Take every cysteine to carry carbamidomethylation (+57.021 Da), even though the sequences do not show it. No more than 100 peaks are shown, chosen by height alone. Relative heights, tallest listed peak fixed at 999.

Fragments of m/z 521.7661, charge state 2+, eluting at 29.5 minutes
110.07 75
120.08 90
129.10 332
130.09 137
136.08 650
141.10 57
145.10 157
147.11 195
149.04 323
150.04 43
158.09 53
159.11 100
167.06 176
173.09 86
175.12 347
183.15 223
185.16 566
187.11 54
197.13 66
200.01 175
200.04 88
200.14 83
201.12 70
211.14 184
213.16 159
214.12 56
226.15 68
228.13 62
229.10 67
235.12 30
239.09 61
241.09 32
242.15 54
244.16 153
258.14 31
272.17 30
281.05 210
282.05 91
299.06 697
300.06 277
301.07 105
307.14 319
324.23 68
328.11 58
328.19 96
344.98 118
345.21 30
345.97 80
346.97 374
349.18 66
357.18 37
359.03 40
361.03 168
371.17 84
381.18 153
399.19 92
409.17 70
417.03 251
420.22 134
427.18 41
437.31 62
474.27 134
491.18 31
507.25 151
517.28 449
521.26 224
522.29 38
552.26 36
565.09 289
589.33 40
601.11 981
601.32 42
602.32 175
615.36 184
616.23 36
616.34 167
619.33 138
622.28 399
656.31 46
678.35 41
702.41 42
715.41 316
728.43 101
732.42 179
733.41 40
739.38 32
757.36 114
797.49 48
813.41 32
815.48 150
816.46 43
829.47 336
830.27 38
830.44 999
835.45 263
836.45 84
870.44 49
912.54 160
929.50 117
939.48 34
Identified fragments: y1 147.11, y2 307.14, y3 420.22, y4 517.28, y5 616.34, y6 715.41, b3 328.11, b4 427.18, y1-H2O 129.10, y1-NH3 130.09, b4-H2O 409.17, a4 399.19
Call: (pyro)-QESVVPICK
Estimated confidence: 0.90
PTMs: cyclisation to pyroglutamate on the N-terminus; Chemical formula: C45H75N11O15S; Calculated mass: 1041.5165 Da; Mass error: +1.1 ppm; Explained intensity: 15%; Bonds covered: 6 of 8; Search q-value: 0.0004; From protein: Aldose reductase (412163, A0A7M7IWG7); Position in protein: 88-96; Protein's organism: Apis mellifera; Neutral mass: 1041.518 Da; Residues the ladder does not order: Q1-S3
Probable second peptide in the scan: LVDLQVAER (2+), giving y1 175.12, b2 213.16, b3 328.19, y4 474.27, y5 602.32, y7 830.44, y8 929.50

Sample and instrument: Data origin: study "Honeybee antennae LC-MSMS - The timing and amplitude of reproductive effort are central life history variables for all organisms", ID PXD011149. The specimen is from Apis mellifera. The study asks why honey bees selected for royal jelly production raise far more queens, focusing on sensory differences in nurse bees. Antennal proteomes of nurse bees from unselected Italian bees and royal jelly bees (3 colonies each) were compared by label-free quantification. enzyme=trypsin. The instrument was Q Exactive.